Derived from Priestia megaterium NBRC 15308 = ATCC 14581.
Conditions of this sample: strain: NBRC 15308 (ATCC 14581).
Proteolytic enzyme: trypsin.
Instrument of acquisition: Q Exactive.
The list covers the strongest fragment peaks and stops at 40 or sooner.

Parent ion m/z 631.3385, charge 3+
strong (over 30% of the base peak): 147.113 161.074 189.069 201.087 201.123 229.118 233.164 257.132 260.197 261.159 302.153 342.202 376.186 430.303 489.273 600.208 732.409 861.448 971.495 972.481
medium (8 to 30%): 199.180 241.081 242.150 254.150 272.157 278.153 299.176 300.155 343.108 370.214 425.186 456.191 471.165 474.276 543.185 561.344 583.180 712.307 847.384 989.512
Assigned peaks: y1 147.113, y2 260.197, y4 430.303, y5 561.344, y7 732.409, y8 861.448, y9 989.512, b2 189.069, b3 302.153, y9-H2O 971.495, y9-NH3 972.481, a2 161.074, internal LD-CO 201.123, internal LD 229.118, internal LF-CO 233.164, internal IQ 242.150, internal LF 261.159, internal LDL 342.202, internal FLD 376.186, internal LFLD 489.273
Suggested sequence: GMLFLDLIQEGNMGLIK
Posterior probability: 0.99
Mods: none | Formula: C85H142N20O24S2 | Explained intensity: 70% | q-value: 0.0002 | Protein's organism: Priestia megaterium | Measured neutral mass: 1890.994 Da